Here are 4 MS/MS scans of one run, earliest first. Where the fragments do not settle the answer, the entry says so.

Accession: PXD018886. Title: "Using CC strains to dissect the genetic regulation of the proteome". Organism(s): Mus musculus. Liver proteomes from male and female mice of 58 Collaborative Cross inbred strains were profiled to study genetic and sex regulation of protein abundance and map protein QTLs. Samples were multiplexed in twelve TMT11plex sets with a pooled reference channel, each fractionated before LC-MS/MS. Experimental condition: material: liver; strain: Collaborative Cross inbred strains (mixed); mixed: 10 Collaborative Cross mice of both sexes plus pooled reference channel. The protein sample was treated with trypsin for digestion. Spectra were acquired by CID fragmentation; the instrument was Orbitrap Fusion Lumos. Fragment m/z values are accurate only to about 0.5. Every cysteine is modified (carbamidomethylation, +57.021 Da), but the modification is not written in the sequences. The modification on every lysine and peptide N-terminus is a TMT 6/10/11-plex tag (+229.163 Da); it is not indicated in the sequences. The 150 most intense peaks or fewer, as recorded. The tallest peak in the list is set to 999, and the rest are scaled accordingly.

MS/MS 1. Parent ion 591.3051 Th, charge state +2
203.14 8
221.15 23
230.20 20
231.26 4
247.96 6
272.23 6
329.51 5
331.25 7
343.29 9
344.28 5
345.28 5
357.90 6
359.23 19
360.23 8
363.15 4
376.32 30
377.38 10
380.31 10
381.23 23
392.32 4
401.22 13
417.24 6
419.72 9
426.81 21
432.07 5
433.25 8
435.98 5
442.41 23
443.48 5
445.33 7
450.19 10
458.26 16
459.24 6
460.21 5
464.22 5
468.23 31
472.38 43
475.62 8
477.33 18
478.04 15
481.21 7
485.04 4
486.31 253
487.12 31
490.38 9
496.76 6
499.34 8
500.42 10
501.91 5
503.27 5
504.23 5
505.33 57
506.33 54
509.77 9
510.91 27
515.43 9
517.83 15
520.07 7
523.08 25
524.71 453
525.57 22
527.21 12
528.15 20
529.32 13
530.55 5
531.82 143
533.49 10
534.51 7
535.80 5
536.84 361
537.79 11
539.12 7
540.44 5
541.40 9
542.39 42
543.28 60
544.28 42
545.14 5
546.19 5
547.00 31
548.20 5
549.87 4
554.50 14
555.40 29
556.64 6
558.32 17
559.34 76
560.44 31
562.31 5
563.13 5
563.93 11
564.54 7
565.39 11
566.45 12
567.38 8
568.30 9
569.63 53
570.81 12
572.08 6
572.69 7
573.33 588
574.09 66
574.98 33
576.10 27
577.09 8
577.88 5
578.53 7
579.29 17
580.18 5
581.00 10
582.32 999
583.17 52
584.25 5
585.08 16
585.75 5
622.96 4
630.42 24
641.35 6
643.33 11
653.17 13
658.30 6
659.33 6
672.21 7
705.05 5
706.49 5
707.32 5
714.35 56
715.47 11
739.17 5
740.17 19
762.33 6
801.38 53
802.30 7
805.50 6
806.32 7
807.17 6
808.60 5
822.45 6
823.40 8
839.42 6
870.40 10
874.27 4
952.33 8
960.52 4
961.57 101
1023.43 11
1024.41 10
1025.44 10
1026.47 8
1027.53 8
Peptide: IVSNASCTT [75%]
Observed mass: 1180.596 Da
Explained peaks:
582.32 → parent-H2O++
961.57 → b7
714.35 → b5
801.38 → b6
468.23 → y4
221.15 → y2
442.41 → b2
381.23 → y3
715.47 → b5 iso1
802.30 → b6 iso1
443.48 → b2 iso1

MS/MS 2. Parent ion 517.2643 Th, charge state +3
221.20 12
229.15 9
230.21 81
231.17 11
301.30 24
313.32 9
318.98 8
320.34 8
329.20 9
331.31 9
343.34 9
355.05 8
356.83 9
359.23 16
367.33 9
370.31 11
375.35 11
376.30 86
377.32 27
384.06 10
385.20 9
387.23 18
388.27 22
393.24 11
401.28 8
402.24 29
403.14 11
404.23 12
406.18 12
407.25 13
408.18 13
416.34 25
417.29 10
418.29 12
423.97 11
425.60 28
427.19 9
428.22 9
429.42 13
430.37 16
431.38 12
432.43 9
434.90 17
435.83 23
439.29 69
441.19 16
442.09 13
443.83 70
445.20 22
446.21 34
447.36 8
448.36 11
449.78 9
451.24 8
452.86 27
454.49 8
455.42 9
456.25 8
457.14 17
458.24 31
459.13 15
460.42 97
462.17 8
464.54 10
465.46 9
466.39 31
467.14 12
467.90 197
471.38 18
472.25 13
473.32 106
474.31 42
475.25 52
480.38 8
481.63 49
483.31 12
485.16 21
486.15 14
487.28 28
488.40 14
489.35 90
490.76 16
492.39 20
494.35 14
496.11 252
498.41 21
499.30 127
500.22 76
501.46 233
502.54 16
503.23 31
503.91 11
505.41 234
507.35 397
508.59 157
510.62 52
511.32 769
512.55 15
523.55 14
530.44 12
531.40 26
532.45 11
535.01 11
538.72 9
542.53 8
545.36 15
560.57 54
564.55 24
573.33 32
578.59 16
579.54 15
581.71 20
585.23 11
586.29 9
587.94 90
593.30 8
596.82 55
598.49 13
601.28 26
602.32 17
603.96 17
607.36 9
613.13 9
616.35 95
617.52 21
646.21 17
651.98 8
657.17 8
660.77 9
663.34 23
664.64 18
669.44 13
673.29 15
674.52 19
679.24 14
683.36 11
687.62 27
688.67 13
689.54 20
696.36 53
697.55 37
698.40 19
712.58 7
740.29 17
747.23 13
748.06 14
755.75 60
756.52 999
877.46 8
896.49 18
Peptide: DVGNRDQM(ox)AAAR as its M+1 isotope [90%]
Organism: Mus musculus
Observed mass: 1548.771 Da (M+1 peak)
Explained peaks:
511.32 → parent-H2O+++
507.35 → b7++
501.46 → b3
467.90 → y8++
473.32 → a3
443.83 → b6++
416.34 → a2
663.34 → y6
388.27 → y4
502.54 → b3 iso1

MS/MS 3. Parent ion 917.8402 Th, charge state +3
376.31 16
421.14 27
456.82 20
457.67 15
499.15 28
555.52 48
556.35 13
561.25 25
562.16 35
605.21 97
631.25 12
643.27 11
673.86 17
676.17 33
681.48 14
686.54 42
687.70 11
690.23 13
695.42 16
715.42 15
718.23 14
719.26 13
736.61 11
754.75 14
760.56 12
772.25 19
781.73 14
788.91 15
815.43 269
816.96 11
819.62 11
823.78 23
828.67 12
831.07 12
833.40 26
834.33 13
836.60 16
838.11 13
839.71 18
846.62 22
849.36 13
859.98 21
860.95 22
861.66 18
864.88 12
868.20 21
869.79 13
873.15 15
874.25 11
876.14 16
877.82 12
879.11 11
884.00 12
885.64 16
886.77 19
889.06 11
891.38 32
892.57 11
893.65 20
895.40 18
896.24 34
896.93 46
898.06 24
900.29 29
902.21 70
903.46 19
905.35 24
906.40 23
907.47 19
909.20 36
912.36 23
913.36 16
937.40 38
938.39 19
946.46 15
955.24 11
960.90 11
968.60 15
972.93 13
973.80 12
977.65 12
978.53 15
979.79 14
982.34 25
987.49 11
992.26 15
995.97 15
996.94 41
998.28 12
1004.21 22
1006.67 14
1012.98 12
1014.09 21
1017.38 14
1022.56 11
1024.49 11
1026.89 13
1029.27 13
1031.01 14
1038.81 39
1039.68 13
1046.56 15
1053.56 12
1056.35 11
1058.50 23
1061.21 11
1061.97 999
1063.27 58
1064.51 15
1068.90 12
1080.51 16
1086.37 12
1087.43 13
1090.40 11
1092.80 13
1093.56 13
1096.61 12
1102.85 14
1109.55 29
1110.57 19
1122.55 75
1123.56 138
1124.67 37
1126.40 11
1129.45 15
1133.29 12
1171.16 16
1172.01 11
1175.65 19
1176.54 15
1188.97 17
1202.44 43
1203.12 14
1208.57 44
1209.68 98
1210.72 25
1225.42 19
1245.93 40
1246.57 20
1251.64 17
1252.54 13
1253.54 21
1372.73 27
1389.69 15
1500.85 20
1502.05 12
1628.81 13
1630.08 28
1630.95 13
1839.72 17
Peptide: LAQQYYLVYQ(deam)EPIPTAQLVQR [15%]; else LAQQYYLVYQEPIPTAQLVQR as its M+1 isotope [15%]; else LAQQ(deam)YYLVYQEPIPTAQLVQR [10%]; else LAQ(deam)QYYLVYQEPIPTAQLVQR [10%]
Observed mass: 2750.499 Da
Explained peaks (first sequence):
605.21 → b8++
1122.55 → y10
1208.57 → b8
1109.55 → b7
833.40 → b5
912.36 → y8
456.82 → y8++
1110.57 → b7 iso1
913.36 → y8 iso1
834.33 → b5 iso1

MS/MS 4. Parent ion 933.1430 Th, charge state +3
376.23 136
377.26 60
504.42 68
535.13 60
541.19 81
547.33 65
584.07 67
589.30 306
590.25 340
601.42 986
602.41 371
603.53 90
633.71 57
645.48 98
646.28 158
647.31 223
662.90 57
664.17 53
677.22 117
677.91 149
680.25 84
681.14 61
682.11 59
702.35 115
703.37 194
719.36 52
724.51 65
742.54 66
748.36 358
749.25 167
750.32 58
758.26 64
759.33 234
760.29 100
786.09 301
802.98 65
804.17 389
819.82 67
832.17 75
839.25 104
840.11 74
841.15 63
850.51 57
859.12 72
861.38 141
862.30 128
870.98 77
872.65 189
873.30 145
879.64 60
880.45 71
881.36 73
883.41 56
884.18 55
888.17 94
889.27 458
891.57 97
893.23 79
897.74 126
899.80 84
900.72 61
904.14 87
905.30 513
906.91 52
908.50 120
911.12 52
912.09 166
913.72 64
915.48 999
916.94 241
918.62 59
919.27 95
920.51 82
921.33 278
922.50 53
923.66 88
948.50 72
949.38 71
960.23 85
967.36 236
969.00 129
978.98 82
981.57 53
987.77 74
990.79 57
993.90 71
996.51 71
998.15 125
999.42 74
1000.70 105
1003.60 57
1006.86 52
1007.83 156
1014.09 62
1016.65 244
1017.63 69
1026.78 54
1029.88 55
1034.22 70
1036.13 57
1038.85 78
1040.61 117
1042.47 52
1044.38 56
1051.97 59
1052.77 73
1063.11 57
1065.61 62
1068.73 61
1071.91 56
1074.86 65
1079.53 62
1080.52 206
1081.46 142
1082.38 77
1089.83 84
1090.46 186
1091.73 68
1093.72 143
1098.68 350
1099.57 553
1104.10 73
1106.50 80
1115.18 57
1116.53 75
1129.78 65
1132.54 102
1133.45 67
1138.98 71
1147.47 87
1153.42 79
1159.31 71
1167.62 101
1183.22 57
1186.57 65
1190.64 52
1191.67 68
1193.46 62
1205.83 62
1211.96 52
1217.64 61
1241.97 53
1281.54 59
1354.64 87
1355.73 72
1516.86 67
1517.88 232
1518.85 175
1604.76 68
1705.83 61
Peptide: EFSFVQLSDAYSTGSSLM(ox)PQK as its M+1 isotope [55%]; else EFSFVQ(deam)LSDAYSTGSSLM(ox)PQK [15%]
Observed mass: 2796.407 Da (M+1 peak)
Explained peaks (first sequence):
915.48 → y15++
601.42 → y3
602.41 → y3 iso1
748.36 → y4
1098.68 → b18++
967.36 → b6
759.33 → b11++
1080.52 → b7
872.65 → b14-H2O++
749.25 → y4 iso1
1093.72 → y18-H2O++
1081.46 → b7 iso1
861.38 → y5
376.23 → y1
677.22 → b10++
839.25 → b5
1167.62 → b8
1147.47 → b19++
948.50 → y6
504.42 → y2
1193.46 → y9